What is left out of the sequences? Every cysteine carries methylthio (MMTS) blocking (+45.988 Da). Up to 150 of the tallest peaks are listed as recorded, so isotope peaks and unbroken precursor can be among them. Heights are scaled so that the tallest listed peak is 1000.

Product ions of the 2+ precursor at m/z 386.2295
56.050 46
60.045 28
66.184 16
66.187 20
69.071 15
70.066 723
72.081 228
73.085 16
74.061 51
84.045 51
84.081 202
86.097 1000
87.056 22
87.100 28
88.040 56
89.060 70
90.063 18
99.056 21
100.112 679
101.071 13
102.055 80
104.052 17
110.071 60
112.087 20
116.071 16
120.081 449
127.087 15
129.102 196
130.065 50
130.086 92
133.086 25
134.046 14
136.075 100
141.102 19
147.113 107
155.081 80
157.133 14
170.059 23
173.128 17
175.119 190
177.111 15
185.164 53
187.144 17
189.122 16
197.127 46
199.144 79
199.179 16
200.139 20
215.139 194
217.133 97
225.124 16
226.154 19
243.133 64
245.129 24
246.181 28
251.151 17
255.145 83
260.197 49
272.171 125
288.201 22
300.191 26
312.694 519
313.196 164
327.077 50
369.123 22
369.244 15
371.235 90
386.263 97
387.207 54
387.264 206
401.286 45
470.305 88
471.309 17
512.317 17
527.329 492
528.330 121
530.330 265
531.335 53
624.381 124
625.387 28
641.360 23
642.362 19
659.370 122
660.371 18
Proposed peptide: FPGVVPR - confident
Mods: none | Elemental formula: C37H58N10O8 | Calculated monoisotopic mass: 770.4439 Da | Bond coverage: 6 of 6 | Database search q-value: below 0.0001 | Protein match: Dol-P-Man:Man(7)GlcNAc(2)-PP-Dol alpha-1,6-mannosyltransferase (ALG12, P53730) | Protein positions: 54-60 | Species: Saccharomyces cerevisiae | Observed mass: 770.444 Da | Stretches of unproven order: none
Assigned peaks:
| m/z | ion |
|---|---|
| 70.066 | immonium P |
| 72.081 | immonium V |
| 73.085 | immonium V isotope |
| 112.087 | immonium R-NH3 |
| 120.081 | immonium F |
| 127.087 | internal-PG-CO |
| 155.081 | internal-PG |
| 175.119 | y1 |
| 197.127 | internal-VP |
| 199.144 | internal-VV |
| 217.133 | a2 |
| 245.129 | b2 |
| 255.145 | y2-NH3 |
| 272.171 | y2 |
| 312.694 | y6²⁺ |
| 313.196 | y6²⁺ isotope |
| 371.235 | y3 |
| 470.305 | y4 |
| 471.309 | y4 isotope |
| 527.329 | y5 |
| 528.330 | y5 isotope |
| 624.381 | y6 |
| 625.387 | y6 isotope |

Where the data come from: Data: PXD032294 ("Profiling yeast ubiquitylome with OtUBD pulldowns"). The sample derives from Saccharomyces cerevisiae. Recorded for this sample: material: whole cell lysate, affinity pulldown eluate; medium: YPD; time: mid-exponential phase. The protease here was trypsin. Instrument: Q Exactive.